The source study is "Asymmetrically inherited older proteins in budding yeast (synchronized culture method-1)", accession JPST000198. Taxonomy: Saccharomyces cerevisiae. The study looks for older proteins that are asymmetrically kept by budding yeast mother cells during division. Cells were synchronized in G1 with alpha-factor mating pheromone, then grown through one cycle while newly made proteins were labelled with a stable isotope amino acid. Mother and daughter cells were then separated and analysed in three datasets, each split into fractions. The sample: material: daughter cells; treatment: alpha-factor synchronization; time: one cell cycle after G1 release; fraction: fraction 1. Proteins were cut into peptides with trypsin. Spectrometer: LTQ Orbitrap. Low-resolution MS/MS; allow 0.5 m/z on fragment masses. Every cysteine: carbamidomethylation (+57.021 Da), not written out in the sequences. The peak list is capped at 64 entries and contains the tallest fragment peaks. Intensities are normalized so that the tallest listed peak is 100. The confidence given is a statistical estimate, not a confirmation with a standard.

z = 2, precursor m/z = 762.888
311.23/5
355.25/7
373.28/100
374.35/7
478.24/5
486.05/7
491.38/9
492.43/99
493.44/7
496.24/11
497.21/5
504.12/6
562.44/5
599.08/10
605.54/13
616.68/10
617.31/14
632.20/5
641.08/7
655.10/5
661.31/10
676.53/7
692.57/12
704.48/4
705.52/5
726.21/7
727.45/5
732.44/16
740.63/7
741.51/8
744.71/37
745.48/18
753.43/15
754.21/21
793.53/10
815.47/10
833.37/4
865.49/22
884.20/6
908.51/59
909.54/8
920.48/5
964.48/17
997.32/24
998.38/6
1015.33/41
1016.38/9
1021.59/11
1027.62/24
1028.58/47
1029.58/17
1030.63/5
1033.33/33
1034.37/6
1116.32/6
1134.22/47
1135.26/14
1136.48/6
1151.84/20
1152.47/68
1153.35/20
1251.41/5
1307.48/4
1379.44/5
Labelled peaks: 492.43 y4, 605.54 y5, 692.57 y6, 793.53 y7, 908.51 y8, 1021.59 y9, 641.08 y11^2, 373.28 b3, 504.12 b4, 617.31 b5, 732.44 b6, 833.37 b7, 920.48 b8, 355.25 b3-H2O, 815.47 b7-H2O, 704.48 a6, 754.21 p-H2O^2, 374.35 b3 iso1, 493.44 y4 iso1, 909.54 y8 iso1
Likeliest peptide: EDQMIDTSILPTR[+6.0201] 98%
Chemical formula: C57[13C]6H107N17O24S | Theoretical neutral mass: 1523.7597 Da | Share of listed intensity explained: 39% | Bonds covered: 8 of 12 | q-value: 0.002 | Species: Saccharomyces cerevisiae | Precursor neutral mass: 1523.761 Da